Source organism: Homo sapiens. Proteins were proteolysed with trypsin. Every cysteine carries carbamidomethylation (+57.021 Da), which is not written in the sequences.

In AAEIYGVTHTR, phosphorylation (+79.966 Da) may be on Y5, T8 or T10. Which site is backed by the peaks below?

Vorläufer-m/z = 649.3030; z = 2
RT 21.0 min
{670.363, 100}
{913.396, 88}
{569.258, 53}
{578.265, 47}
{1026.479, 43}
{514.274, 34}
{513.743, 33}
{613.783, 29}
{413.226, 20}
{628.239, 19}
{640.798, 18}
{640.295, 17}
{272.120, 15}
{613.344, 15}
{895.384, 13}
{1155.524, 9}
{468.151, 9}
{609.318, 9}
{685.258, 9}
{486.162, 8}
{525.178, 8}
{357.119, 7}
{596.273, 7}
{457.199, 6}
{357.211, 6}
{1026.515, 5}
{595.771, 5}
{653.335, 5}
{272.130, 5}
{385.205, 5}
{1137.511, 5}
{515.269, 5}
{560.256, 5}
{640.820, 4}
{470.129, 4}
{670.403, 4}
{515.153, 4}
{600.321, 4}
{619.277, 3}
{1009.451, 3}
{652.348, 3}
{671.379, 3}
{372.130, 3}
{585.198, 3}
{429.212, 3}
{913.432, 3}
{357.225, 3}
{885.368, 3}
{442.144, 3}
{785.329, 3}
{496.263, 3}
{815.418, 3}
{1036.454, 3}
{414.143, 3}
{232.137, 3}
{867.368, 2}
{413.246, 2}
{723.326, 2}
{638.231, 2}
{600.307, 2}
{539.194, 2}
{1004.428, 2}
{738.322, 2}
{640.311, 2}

With the modification on Y5 there is a fit to y(4) at 514.274, b(5) at 628.239 and y(6) at 670.363; with it on T8 there is not. The fragment evidence, y(3) at 413.226, y(4) at 514.274 and y(6) at 670.363, agrees with Y5 but not with T10. Site = Y5; peptide = AAEIY(+79.97)GVTHTR.

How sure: 99%
Fragment assignments: [(357.119, "IY(+79.97) internal"), (357.211, "a(4)"), (385.205, "b(4)"), (413.226, "y(3)"), (414.143, "IY(+79.97)G internal"), (457.199, "y(7)++"), (468.151, "EIY(+79.97)-H2O internal"), (486.162, "EIY(+79.97) internal"), (496.263, "y(4)-H2O"), (513.743, "y(8)++"), (514.274, "y(4)"), (569.258, "y(9)-H2O++"), (578.265, "y(9)++"), (600.307, "precursor-H3PO4++"), (613.344, "y(5)"), (613.783, "y(10)++"), (628.239, "b(5)"), (640.295, "precursor-H2O++"), (640.798, "precursor-H2O++ M+1"), (652.348, "y(6)-H2O"), (653.335, "y(6)-NH3"), (670.363, "y(6)"), (685.258, "b(6)"), (867.368, "b(8)-H2O"), (885.368, "b(8)"), (895.384, "y(7)-H2O"), (913.396, "y(7)"), (1004.428, "b(9)-H2O"), (1009.451, "y(8)-NH3"), (1026.479, "y(8)"), (1137.511, "y(9)-H2O"), (1155.524, "y(9)")]